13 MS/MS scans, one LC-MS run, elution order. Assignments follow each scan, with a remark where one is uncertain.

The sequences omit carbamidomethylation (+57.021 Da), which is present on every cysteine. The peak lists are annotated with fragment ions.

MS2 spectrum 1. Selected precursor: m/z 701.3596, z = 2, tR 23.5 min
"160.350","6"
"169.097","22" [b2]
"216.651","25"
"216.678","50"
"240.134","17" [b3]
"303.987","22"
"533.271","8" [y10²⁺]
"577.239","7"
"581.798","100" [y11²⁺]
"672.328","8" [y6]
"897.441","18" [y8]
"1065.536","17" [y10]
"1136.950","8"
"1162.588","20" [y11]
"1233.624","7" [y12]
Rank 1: PAAPPAPQPAQDNK
Estimated probability: 90%
Formula: C61H96N18O20
Matched intensity: 65%
Bond coverage: 5 of 13
Order taken from the database: P1-A2, P5-A6, P7-Q8, P9-K14

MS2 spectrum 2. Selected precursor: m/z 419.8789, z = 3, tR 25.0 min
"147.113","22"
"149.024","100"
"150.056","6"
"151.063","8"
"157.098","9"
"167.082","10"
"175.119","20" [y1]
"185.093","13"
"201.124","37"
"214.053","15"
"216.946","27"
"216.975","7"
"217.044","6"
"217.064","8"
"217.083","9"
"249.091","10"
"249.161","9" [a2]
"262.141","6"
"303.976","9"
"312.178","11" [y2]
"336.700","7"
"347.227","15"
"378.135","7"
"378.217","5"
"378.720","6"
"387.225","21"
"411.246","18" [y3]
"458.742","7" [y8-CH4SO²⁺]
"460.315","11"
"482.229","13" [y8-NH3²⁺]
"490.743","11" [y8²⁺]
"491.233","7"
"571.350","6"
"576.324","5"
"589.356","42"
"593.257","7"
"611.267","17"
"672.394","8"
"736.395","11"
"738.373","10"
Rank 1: YLHDM[Oxidation]GIVHR selected as M+1
Estimated probability: 60%

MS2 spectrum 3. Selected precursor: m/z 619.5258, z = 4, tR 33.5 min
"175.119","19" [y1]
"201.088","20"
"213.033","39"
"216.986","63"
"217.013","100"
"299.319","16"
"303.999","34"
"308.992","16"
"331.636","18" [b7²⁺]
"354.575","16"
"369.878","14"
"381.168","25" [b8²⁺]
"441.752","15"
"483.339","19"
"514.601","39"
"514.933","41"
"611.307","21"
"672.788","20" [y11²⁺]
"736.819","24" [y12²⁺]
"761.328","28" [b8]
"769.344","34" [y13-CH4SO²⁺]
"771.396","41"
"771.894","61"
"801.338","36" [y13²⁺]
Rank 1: ASHGHGDVIEQADMSRPM[Oxidation]YSDR
Estimated probability: 50%
Other contenders: ASHGHGDVIEQADM[Oxidation]SRPMYSDR, 35%
From protein: Cytochrome c oxidase subunit 4 (cox4i2, Q6PBL1)

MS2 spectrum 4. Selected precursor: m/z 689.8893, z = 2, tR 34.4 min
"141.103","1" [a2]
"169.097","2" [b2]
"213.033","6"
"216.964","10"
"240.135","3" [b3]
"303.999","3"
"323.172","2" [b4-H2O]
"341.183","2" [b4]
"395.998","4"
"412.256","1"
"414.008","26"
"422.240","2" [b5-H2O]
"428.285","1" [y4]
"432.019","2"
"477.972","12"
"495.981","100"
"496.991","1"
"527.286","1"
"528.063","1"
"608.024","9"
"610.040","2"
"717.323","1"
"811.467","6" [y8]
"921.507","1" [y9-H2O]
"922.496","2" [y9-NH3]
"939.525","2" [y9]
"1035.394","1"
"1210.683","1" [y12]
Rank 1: PAATVQPAQSPALK
Estimated probability: 90%
Formula: C61H103N17O19
Matched intensity: 12%
Bond coverage: 6 of 13
From protein: Synapsin-1 (syn2b, A0A0R4IJU5)
Order taken from the database: P1-A2, P7-S10, P11-K14

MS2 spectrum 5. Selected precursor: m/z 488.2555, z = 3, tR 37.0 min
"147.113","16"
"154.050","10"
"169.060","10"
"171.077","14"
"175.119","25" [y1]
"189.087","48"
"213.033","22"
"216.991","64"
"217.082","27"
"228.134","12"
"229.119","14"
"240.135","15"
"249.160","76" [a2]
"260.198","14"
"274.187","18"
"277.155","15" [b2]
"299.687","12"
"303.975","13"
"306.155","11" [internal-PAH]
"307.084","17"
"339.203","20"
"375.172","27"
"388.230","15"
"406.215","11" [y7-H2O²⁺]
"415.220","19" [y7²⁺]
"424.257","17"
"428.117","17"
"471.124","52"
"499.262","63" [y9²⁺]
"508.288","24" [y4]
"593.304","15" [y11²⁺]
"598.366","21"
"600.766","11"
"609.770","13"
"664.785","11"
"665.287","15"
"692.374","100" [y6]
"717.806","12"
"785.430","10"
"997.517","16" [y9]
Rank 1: YLSTPAHPSAVYR selected as M+1
Estimated probability: 99%
Formula: C67H100N18O19
Matched intensity: 40%
Bond coverage: 6 of 12
From protein: Galectin-3-binding protein B (lgals3bpb, Q6NY73)
Order taken from the database: Y1-L2, S3-T4, P5-A6, P8-S9, A10-Y12

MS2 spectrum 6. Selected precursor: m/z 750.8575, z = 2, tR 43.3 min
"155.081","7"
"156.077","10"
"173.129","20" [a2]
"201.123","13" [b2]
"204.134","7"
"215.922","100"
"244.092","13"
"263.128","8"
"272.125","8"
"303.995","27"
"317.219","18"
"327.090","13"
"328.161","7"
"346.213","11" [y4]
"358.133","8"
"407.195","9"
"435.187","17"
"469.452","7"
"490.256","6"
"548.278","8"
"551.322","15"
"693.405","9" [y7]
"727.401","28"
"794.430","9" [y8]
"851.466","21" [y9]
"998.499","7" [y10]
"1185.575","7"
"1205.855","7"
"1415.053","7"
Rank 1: SLDGEM[Oxidation]GTALYGAAK selected as M+1
Estimated probability: 90%
Formula: C63H102N16O24S
Matched intensity: 21%
Bond coverage: 6 of 14
From protein: Band 4.1-like protein 3a isoform X6 (epb41l3a, A0AC58IQ69)
Order taken from the database: S1-L2, D3-E5, A9-Y11, G12-K15

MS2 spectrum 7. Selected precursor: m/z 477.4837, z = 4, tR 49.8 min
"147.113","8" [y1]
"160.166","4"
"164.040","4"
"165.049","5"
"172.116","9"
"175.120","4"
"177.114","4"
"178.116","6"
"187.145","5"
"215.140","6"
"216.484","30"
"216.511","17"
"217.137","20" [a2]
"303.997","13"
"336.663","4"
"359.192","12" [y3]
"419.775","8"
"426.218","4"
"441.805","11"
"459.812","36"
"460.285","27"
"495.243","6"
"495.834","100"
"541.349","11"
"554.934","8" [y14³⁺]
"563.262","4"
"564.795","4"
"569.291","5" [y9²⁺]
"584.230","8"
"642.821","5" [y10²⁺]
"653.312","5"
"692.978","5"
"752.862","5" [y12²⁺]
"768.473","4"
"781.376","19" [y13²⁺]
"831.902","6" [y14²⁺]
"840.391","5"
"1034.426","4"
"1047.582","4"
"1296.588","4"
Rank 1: MLTGGYFHRDELQPDK
Estimated probability: 90%
Formula: C84H127N23O26S
Matched intensity: 19%
Bond coverage: 7 of 15
From protein: 4-aminobutyrate aminotransferase, mitochondrial isoform X1 (abat, A0AC58IH31)
Order taken from the database: M1-L2, G5-Y6, H8-Q13, P14-D15

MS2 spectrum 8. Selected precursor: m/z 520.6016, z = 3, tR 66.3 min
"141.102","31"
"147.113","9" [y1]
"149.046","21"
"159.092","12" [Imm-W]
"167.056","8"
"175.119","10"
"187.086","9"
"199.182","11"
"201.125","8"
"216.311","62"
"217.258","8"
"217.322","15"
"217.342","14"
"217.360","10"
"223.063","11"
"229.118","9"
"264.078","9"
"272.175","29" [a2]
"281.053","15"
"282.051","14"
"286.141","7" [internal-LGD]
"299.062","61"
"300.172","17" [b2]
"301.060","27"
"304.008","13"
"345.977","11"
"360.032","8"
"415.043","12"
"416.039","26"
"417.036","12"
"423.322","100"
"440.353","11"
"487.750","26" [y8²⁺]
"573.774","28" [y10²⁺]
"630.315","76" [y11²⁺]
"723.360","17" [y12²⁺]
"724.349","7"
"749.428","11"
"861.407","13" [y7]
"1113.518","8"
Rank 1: LWLGDLGEREQDK selected as M+1
Estimated probability: 99%
Formula: C68H107N19O23
Matched intensity: 29%
Bond coverage: 6 of 12
From protein: Peroxisomal biogenesis factor 5 isoform X1 (pex5, A0AC58HFT8)
Order taken from the database: G4-D5, G7-D12

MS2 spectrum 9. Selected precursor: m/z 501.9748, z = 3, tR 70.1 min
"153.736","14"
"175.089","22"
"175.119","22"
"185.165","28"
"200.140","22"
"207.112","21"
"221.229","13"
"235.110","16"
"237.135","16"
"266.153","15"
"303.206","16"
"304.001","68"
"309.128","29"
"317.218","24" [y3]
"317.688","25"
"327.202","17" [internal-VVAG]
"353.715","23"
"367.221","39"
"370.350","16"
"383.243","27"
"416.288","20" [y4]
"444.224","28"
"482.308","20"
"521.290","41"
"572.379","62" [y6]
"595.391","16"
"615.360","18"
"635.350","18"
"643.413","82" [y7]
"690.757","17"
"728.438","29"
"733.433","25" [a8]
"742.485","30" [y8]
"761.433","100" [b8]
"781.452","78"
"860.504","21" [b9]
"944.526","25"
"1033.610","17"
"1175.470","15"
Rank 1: IGLHSGPVVAGVVGLK selected as M+1
Estimated probability: 90%
Formula: C69H119N19O18
Matched intensity: 34%
Bond coverage: 5 of 15
From protein: Retinal guanylyl cyclase 1 isoform X1 (gucy2d, A0AC58JH69)
Order taken from the database: I1-V8, G11-V12, G14-K16

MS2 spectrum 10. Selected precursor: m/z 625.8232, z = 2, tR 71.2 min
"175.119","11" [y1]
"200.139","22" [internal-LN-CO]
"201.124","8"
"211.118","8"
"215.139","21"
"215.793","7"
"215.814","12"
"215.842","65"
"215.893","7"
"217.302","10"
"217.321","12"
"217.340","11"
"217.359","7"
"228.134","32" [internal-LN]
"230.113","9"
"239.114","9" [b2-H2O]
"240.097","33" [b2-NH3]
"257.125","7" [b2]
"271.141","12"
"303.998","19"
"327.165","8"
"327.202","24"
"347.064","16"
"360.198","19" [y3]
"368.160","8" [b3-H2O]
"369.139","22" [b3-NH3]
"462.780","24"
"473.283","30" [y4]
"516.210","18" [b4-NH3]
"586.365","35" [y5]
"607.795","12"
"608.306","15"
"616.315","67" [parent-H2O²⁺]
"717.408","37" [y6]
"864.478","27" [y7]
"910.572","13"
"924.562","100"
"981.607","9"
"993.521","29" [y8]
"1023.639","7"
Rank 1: QQEFMLLNAR selected as M+1
Estimated probability: 99%
Formula: C54H88N16O16S
Matched intensity: 48%
Bond coverage: 7 of 9
From protein: Plasminogen receptor (KT) (plgrkt, Q499A2)
Order taken from the database: N8-A9

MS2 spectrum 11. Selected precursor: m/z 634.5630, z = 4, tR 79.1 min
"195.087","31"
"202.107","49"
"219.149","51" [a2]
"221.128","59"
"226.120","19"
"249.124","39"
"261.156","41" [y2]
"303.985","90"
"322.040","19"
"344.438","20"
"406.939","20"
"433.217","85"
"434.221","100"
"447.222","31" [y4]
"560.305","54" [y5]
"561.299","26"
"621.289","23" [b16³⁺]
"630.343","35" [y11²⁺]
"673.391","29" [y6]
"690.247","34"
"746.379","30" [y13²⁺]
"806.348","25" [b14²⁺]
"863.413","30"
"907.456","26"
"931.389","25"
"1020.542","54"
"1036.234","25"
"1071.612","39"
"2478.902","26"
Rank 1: FVGHMDENLMTHQALHLLGENK selected as M+1
Estimated probability: 90%
Formula: C110H172N32O33S2
Matched intensity: 28%
Bond coverage: 7 of 21
From protein: P-type phospholipid transporter (abca4b, F1R045)
Order taken from the database: F1-L9, M10-T11, H12-A14, L15-H16, G19-E20, N21-K22

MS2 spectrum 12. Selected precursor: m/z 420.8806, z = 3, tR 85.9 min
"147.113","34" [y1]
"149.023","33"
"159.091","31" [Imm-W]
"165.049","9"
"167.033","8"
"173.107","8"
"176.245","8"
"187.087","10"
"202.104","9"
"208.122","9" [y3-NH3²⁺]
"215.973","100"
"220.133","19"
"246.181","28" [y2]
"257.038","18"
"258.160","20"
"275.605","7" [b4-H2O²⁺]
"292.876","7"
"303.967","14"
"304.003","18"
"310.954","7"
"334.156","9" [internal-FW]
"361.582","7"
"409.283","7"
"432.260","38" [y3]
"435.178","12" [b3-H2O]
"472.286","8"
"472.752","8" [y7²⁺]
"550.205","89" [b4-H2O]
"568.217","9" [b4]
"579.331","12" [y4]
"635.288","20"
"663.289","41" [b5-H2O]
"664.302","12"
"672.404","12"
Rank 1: EWHDLFWVK selected as M+1
Estimated probability: 99%
Formula: C63H82N14O14
Matched intensity: 48%
Bond coverage: 6 of 8
From protein: Novel protein (CH211-31O18.3-001, Q1LYP9)
Order taken from the database: E1-W2, H3-D4

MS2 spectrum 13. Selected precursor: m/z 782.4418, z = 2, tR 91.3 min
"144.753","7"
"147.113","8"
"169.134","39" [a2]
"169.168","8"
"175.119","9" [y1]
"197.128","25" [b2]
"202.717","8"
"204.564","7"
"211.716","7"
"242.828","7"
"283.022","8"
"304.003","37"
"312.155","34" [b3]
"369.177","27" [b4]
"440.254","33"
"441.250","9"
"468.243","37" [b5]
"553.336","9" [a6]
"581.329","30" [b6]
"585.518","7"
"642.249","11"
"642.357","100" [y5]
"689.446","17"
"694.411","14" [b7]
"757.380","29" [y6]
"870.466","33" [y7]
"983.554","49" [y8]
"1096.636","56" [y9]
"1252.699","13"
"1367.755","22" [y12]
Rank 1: PVDGVILIDPEQLR
Estimated probability: 99%
Formula: C70H118N18O22
Matched intensity: 73%
Bond coverage: 9 of 13
From protein: S-arrestin (saga, Q6NUV2)
Order taken from the database: P1-V2, P10-L13

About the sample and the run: This one is from Danio rerio. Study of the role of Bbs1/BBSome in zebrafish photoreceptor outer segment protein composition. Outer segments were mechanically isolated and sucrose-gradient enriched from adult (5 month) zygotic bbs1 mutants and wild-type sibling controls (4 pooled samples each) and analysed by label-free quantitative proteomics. Recorded for this sample: material: photoreceptor outer segments (retina); genotype: bbs1 knockout; time: adult, 5 months; extract: sucrose gradient enriched outer segments. The protease here was trypsin. The peptide ions were fragmented by HCD; the mass spectrometer was Q Exactive HF.